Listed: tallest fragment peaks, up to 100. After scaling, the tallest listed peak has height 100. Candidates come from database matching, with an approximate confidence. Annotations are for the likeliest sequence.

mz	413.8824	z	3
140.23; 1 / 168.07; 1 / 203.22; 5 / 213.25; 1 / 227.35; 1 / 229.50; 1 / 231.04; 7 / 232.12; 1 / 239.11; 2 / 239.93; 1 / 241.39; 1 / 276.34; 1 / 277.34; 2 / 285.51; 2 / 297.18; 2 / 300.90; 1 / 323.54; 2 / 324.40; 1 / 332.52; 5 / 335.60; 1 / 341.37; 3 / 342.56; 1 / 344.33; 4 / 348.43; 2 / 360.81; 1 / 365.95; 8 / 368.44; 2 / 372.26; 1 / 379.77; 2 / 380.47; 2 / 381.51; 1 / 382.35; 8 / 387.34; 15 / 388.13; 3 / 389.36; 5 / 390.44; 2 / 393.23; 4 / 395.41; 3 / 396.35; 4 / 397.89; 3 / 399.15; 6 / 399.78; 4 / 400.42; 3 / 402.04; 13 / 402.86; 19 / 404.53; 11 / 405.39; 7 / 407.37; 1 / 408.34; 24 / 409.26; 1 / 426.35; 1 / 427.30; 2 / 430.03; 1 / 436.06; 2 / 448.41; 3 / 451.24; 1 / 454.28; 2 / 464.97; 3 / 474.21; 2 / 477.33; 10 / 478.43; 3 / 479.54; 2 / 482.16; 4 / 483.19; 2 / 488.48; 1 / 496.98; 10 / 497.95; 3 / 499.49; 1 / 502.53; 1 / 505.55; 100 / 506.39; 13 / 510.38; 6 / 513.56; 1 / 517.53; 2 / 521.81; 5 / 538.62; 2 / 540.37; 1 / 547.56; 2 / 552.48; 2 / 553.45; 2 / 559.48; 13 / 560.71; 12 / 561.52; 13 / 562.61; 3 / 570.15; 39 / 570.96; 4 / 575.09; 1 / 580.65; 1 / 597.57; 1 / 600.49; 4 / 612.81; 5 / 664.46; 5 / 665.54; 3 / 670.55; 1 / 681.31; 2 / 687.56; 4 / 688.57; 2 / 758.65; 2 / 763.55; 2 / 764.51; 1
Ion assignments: 389.36: y3, 559.48: y5, 687.56: y6, 344.33: y6²⁺, 758.65: y7, 379.77: y7²⁺, 448.41: y8²⁺, 505.55: y9²⁺, 570.15: y10²⁺, 231.04: b2, 482.16: b4, 341.37: b6²⁺, 203.22: a2, 408.34: p-H2O³⁺, 390.44: y3 iso1, 688.57: y6 iso1
Best hit: TENHAQGLLEK (0.99)
Precursor mass error: -0.1 ppm; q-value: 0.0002; Residues whose order the peaks leave open: G7-L8, L9-K11

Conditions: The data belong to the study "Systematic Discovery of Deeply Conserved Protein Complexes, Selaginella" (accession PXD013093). Source species: Selaginella moellendorffii. Recorded for this sample: run type: fraction series; material: green tissue; extract: native protein extract, size exclusion chromatography; fraction: SEC fraction 06. Protein digestion was performed with trypsin. The instrument was Orbitrap Fusion Lumos. Fragment m/z values are accurate only to about 0.5.